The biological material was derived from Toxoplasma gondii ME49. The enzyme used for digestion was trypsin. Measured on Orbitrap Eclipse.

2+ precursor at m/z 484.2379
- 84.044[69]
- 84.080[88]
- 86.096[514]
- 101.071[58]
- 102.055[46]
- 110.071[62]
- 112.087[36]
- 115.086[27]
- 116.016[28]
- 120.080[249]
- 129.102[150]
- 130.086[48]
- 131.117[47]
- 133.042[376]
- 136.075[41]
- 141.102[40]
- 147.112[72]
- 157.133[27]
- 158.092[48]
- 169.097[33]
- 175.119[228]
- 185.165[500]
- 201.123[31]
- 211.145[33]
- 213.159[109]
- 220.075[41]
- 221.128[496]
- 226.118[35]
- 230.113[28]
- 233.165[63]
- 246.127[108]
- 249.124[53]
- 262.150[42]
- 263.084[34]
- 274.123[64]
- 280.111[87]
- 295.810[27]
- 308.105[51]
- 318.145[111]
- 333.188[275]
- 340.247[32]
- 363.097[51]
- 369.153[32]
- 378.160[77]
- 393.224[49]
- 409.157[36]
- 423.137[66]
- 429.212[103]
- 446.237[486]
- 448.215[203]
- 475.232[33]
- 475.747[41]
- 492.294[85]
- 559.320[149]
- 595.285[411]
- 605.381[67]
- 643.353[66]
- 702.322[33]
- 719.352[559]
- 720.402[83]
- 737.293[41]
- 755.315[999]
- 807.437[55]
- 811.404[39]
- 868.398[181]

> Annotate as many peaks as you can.
175.119 -> y1, 262.150 -> y2, 333.188 -> y3, 448.215 -> y4, 595.285 -> y5, 755.315 -> y6, 378.160 -> y6++, 868.398 -> y7, 213.159 -> b2, 158.092 -> y1-NH3, 369.153 -> y6-H2O++, 185.165 -> a2, 475.232 -> p-H2O++, 246.127 -> int LC[Carbamidomethyl]-CO, 274.123 -> int LC[Carbamidomethyl], 280.111 -> int C[Carbamidomethyl]F-CO, 308.105 -> int C[Carbamidomethyl]F, 86.096 -> imm(L/I), 112.087 -> imm(R-NH3), 120.080 -> imm(F), 133.042 -> imm(C(cam))

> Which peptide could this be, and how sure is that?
{"VLC[Carbamidomethyl]FDASR": "99%"}

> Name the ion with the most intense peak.
The peak at m/z 755.315 belongs to y6, i.e. the last 6 residues (CFDASR), charge 1+.

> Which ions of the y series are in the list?
y1, y2, y3, y4, y5, y6 and y7.

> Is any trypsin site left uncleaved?
Missed cleavages: none.

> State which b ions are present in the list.
b2.